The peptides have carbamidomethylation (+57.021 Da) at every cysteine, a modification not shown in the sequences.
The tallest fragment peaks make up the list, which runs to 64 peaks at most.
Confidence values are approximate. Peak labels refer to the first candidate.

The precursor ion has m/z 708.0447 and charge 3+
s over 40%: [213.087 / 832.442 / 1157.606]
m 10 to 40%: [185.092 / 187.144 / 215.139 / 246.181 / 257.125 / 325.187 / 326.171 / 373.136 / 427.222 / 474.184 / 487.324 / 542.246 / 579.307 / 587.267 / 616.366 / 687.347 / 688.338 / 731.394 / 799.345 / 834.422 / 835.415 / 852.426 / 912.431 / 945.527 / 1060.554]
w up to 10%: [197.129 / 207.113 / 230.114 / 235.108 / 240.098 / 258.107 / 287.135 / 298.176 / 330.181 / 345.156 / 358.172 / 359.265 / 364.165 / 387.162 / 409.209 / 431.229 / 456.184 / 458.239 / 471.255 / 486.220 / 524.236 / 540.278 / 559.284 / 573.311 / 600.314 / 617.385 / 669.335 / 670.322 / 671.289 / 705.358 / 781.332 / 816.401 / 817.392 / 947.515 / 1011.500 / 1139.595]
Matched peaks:
1157.606	y10
213.087	internal PD
832.442	y7
1060.554	y9
945.527	y8
731.394	y6
687.347	b7-H2O
579.307	y10^2+
326.171	b3-NH3
834.422	b8-H2O
185.092	internal PD-CO
542.246	internal PDLTD
688.338	b7-NH3
474.184	internal TDEQ
246.181	y2
616.366	y5
373.136	internal DEQ
487.324	y4
215.139	b2
427.222	internal PDLT
257.125	internal QGA
325.187	b3-H2O
852.426	b8
187.144	a2
359.265	y3
705.358	b7
1139.595	y10-H2O
235.108	internal FS
671.289	internal PDLTDE
358.172	internal TQGA
230.114	internal TQ
258.107	internal EQ
471.255	b5
240.098	internal EQ-H2O
197.129	b2-H2O
207.113	internal FS-CO
486.220	internal DEQI
600.314	b6-H2O
287.135	internal TQG
Proposed peptides: {"LTQGAFSFLPDLTDEQIVK": "99%"}
Theoretical neutral mass: 2121.0994 Da
Bond coverage: 13 of 18
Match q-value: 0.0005
Order not shown by the fragments: L1-T2, Q3-A5, F6-S7, V18-K19

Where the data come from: Digested with trypsin. The mass spectrometer used for acquisition was Q Exactive.